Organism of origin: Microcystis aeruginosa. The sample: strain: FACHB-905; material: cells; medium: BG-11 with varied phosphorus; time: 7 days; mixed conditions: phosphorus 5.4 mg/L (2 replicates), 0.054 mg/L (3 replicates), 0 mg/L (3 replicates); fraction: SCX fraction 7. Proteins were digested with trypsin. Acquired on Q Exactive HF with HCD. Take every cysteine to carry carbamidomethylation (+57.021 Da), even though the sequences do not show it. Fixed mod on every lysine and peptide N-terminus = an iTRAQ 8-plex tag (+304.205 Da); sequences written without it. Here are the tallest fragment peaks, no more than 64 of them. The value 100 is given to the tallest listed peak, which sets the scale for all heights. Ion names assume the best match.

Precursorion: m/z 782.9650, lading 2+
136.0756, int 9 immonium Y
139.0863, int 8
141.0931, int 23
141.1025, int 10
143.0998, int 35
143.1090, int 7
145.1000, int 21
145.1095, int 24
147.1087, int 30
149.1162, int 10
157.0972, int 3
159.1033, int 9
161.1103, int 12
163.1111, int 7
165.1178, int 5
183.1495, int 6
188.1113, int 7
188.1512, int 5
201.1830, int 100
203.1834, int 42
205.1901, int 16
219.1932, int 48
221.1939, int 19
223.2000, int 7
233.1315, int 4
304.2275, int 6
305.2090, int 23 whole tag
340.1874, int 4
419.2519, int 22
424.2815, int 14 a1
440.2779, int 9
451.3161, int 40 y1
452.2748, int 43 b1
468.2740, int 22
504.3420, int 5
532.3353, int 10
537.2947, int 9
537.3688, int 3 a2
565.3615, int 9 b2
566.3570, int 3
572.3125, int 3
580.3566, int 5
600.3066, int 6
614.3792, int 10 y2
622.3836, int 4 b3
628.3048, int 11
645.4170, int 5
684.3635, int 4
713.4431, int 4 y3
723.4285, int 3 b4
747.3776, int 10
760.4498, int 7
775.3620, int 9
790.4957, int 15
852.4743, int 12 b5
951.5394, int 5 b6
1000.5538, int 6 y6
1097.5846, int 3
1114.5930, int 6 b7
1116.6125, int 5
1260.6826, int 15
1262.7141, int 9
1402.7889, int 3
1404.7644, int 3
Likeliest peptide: FIGTEVYK, secure, 99%
PTMs: only the fixed ones
Formula: C60[13C]14H117N15[15N]2O19
Calculated monoisotopic mass: 1563.9122 Da
Precursor error: +2.1 ppm
Intensity explained: 22%
Bonds covered: 7 of 7
Organism: Microcystis aeruginosa
Order taken from the database: none